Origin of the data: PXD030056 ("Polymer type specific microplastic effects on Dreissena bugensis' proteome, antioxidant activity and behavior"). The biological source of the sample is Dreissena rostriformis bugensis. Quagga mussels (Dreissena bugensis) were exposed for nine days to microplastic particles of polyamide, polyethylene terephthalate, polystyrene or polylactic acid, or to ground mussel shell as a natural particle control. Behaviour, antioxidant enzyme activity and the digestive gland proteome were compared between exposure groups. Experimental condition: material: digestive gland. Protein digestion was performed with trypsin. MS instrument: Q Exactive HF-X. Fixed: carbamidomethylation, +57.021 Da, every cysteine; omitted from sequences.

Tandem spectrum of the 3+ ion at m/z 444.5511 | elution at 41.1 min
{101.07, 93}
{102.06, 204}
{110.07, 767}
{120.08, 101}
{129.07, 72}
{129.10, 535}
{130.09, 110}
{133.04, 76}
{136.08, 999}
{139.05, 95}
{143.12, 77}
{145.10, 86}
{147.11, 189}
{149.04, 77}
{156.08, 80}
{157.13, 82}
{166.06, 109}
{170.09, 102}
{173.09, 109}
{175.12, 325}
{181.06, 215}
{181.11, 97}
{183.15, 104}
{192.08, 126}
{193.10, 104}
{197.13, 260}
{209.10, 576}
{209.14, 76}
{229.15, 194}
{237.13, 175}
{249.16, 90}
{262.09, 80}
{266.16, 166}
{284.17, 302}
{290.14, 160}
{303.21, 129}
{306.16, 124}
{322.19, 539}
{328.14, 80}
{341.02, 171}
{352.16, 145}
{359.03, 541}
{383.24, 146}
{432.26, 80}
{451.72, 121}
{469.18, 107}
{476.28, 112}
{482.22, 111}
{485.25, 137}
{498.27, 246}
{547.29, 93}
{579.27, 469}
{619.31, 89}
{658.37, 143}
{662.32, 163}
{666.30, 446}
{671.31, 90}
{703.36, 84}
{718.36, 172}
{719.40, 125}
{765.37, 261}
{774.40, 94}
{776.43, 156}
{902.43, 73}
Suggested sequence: AHLYEGYDVHK 99%
Molecular formula: C61H86N16O18
Monoisotopic mass: 1330.6306 Da
Precursor mass error: +0.7 ppm
Share of listed intensity explained: 44%
Backbone bonds with an ion: 9 of 10
Neutral mass: 1330.631 Da
Order taken from the database: A1-H2
What each peak is: imm. E 102.06 | imm. H 110.07 | y1-H2O 129.10 | y1-NH3 130.09 | imm. Y 136.08 | y1 147.11 | a2 181.11 | b2 209.10 | y2-H2O 266.16 | y2 284.17 | b3 322.19 | int DVH 352.16 | y3 383.24 | b4 485.25 | y4 498.27 | b6 671.31 | y6 718.36
Looks chimeric with: NM(ox)PAHVSPCFR, charge 3, m/z 444.54; its peaks: y1 175.12 | b2 262.09 | y3 482.22 | y4 579.27 | b6 666.30 | y6 765.37 | y7 902.43